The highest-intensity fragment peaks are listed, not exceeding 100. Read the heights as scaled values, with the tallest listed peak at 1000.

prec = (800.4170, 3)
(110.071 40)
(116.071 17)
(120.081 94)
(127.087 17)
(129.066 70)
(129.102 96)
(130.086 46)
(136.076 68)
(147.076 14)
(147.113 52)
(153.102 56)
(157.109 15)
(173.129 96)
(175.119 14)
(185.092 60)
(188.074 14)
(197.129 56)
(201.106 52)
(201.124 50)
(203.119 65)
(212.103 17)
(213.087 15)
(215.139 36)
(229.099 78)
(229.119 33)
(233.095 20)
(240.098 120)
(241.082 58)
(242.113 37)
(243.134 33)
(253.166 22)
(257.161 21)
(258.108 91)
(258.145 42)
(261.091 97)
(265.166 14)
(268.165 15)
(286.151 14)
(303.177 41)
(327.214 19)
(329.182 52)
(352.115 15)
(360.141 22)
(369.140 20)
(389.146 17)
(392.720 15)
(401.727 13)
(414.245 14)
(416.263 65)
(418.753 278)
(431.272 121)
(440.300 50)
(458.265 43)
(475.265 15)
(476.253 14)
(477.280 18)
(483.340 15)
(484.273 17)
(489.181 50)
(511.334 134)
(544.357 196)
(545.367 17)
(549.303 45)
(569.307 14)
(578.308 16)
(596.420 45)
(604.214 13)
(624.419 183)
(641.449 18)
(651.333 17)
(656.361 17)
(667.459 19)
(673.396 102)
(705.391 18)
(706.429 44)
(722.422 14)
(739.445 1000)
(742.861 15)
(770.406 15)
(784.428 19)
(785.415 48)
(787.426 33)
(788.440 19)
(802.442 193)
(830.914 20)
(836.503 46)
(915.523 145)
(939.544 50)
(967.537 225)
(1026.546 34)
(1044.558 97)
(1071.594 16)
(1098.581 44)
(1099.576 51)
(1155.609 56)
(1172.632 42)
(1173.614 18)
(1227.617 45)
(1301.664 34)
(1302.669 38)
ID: [+57.0215]-RLLALDPMMEQEIEEIRQK [moderate, 65%]
Measured neutral mass: 2398.229 Da
Labelled peaks: b6 = 739.445; b7^2 = 418.753; b8 = 967.537; y4 = 544.357; y6 = 802.442; b5 = 624.419; y7 = 915.523; b4 = 511.334; y3 = 431.272; int. EQ-H2O = 240.098; y5 = 673.396; y8 = 1044.558; int. ME = 261.091; y1-H2O = 129.102; int. EQ = 258.108; int. PM = 229.099; int. DP-CO = 185.092; y9-NH3 = 1155.609; y1 = 147.113; int. PM-CO = 201.106; b9 M+1 = 1099.576; a8 = 939.544; int. PMME = 489.181; int. LD-CO = 201.124; b3 = 440.300; y6-NH3 = 785.415; y1-NH3 = 130.086; b7 = 836.503; b10 = 1227.617; a5 = 596.420; b9 = 1098.581; y7^2 = 458.265; y9 = 1172.632; y2-NH3 = 258.145; y10 M+1 = 1302.669; int. EI-CO = 215.139; y10 = 1301.664; y8-H2O = 1026.546; int. EI = 243.134; int. LD = 229.119; int. PMM = 360.141; y2-H2O = 257.161; int. ME-CO = 233.095; y13^2 = 830.914; b2 = 327.214; y6-H2O = 784.428; y5-NH3 = 656.361; int. MEQ = 389.146; b8^2 = 484.273; y10^2 = 651.333; y9-NH3^2 = 578.308; b12^2 = 742.861; int. DP = 213.087; b8-H2O^2 = 475.265; a4 = 483.340; y6-H2O^2 = 392.720; b6-NH3 = 722.422; y3-NH3 = 414.245; y6^2 = 401.727

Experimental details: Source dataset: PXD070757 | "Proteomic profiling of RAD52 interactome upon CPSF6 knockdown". The material is from Homo sapiens. Conditions of this sample: strain: HEK293T; material: cells; genotype: control shRNA; extract: anti-FLAG immunoprecipitation. Proteins were subjected to digestion with trypsin. MS/MS on Q Exactive, fragmentation by HCD.